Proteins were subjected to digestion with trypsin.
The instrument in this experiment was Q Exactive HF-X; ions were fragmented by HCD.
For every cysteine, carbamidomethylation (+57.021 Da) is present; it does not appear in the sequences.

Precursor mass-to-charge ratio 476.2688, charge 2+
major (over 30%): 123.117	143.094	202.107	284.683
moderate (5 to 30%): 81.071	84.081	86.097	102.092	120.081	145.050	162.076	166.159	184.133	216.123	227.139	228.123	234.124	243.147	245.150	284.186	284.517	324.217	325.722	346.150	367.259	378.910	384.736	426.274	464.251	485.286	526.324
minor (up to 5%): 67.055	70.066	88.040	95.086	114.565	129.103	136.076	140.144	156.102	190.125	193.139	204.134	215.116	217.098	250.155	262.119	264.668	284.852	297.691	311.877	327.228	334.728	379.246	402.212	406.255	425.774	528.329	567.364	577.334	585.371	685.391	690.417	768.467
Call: NFLLPYGK
Confidence in the match: very likely
Modifications: none; Chemical formula: C47H70N10O11; Matched intensity: 14%; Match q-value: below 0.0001; Observed mass: 950.523 Da; Order not fixed by the main ion series: N1-F2, P5-Y6, G7-K8
Explained peaks: 84.08 is K-17 immonium; 234.12 is a2; 464.25 is y4; 86.10 is L/I immonium; 120.08 is F immonium; 577.33 is y5; 70.07 is P immonium; 204.13 is y2; 262.12 is b2; 129.10 is y1-18; 690.42 is y6; 136.08 is Y immonium